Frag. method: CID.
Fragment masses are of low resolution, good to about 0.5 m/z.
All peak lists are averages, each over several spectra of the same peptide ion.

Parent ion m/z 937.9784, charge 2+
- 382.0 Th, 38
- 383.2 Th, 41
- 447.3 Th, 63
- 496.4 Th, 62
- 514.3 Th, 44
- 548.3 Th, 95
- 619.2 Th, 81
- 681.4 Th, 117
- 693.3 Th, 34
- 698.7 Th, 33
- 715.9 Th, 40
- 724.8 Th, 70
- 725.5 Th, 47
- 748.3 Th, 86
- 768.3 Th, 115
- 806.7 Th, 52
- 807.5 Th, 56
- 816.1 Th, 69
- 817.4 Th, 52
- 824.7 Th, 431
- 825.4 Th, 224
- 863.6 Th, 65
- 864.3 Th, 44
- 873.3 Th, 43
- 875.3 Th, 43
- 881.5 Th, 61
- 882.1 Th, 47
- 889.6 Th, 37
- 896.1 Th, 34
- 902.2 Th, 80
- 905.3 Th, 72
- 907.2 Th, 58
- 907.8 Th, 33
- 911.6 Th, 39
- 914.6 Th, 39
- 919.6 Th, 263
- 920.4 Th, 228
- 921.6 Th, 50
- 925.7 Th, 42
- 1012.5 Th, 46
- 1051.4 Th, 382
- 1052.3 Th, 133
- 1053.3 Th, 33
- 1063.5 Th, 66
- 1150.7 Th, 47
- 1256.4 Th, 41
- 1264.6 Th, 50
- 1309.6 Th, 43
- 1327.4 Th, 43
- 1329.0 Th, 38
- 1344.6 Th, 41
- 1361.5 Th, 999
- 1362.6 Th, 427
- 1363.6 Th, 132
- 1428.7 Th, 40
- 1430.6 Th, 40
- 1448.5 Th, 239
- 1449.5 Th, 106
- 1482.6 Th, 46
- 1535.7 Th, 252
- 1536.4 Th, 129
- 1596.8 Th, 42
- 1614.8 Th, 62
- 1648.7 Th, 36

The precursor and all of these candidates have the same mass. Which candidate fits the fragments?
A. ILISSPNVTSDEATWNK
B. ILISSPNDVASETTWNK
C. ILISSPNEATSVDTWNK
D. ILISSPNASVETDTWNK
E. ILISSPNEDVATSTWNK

The answer is A, ILISSPNVTSDEATWNK.

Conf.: 99%
What each peak is:
mz,ion
447.3,y3
496.4,b5-H2O
514.3,b5
548.3,y4
619.2,y5
681.4,y12²⁺
724.8,y13²⁺
725.5,b7
748.3,y6
768.3,y14²⁺
807.5,b8-NH3
824.7,b8 or y15²⁺
881.5,y16²⁺
925.7,b9
1012.5,b10
1051.4,y9
1052.3,y9 M+1
1150.7,y10
1264.6,y11
1309.6,b13-H2O
1344.6,y12-NH3
1361.5,y12
1362.6,y12 M+1
1428.7,b14
1430.6,y13-H2O
1448.5,y13
1449.5,y13 M+1
1535.7,y14
1596.8,b15-H2O
1614.8,b15
1648.7,y15